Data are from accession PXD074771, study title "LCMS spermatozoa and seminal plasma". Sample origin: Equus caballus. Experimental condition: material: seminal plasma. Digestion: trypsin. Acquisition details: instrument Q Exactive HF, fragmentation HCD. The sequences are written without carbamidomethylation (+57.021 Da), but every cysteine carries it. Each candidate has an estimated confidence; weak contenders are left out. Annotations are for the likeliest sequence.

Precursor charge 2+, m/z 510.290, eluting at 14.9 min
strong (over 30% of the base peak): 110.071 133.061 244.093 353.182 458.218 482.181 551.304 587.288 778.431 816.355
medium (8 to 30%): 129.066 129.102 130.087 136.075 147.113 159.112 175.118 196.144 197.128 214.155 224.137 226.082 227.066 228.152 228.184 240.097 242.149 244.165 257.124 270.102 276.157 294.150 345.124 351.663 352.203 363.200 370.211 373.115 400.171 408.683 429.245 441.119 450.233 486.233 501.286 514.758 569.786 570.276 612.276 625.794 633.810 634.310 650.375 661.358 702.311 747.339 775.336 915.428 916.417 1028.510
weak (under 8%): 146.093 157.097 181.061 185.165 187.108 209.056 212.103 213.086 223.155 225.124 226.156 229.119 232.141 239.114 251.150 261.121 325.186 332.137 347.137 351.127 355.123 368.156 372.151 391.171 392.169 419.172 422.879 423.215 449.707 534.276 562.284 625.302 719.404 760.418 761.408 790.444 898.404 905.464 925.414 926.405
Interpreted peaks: 175.118 y1 +R, 551.304 y5, 276.157 y5²⁺, 650.375 y6 +V, 778.431 y7 +Q, 242.149 b2 +QL, 370.211 b3 +Q, 534.276 y5-NH3, 761.408 y7-NH3, 224.137 b2-H2O, 225.124 b2-NH3, 352.203 b3-H2O, 353.182 b3-NH3, 214.155 a2, 501.286 parent-H2O²⁺, 325.186 internal QVP, 110.071 Imm-H
Candidate: QLQVPAHAR (very likely)
Calculated mass: 1018.5672 Da | Precursor neutral mass: 1018.565 Da